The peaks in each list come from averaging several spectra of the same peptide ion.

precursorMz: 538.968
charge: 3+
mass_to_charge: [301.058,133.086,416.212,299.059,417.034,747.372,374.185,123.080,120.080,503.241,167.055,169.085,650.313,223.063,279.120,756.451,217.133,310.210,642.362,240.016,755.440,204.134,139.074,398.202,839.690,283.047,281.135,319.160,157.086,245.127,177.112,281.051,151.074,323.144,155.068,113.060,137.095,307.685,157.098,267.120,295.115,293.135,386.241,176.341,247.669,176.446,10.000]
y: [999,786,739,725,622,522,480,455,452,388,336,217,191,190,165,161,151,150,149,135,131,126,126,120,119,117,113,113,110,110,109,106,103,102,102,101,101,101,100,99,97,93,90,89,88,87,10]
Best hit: LGFQPVLLPFSPN[Deamidated]GK
Reliability: very strong, 99%
Formula: C78H119N17O20
Explained intensity: 33%
Bonds covered: 8 of 14
Source protein: D-2-hydroxyglutarate dehydrogenase (ydiJ, P77748)
Protein positions: 815-829
Order not fixed by the main ion series: L1-V6, G14-K15
Assignments: 204.134 = y2, 319.160 = y3, 416.212 = y4, 503.241 = y5, 650.313 = y6, 747.372 = y7, 374.185 = y7++, 642.362 = b6, 755.440 = b7, 398.202 = y4-H2O, 310.210 = internal PVL, 120.080 = F immonium

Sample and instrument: The origin of the sample is Escherichia coli. Precursors were fragmented using HCD.